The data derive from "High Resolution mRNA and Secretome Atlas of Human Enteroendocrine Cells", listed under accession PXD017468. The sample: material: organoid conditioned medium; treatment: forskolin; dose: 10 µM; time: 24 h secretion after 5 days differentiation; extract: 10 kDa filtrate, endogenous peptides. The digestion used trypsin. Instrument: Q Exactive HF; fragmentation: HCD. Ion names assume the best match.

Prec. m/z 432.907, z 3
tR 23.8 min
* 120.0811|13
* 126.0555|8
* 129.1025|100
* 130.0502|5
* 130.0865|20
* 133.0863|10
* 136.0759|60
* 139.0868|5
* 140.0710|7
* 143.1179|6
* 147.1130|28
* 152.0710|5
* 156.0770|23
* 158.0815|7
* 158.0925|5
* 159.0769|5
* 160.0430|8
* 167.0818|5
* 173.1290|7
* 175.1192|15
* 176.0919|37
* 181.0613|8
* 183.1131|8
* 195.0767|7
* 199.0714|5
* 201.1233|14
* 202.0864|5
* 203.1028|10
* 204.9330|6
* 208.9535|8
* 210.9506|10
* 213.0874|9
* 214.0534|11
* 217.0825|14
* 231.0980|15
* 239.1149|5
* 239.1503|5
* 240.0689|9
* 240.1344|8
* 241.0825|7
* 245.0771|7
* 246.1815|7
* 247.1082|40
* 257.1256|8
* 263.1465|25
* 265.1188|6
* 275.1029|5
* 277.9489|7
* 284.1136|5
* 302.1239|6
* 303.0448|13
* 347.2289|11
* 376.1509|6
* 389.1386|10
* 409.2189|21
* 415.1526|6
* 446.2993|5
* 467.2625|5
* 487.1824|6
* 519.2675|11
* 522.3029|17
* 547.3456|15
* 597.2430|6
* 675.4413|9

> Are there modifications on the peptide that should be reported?
Negative.

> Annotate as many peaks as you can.
| m/z | ion |
|---|---|
| 147.1130 | y1 |
| 246.1815 | y2 |
| 347.2289 | y3 |
| 446.2993 | y4 |
| 547.3456 | y5 |
| 675.4413 | y6 |
| 129.1025 | y1-H2O |
| 130.0865 | y1-NH3 |
| 275.1029 | b2-H2O |
| 376.1509 | b3-H2O |
| 265.1188 | a2 |
| 136.0759 | Imm-Y |

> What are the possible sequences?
{"EYTEVKTVTVK": 0.99}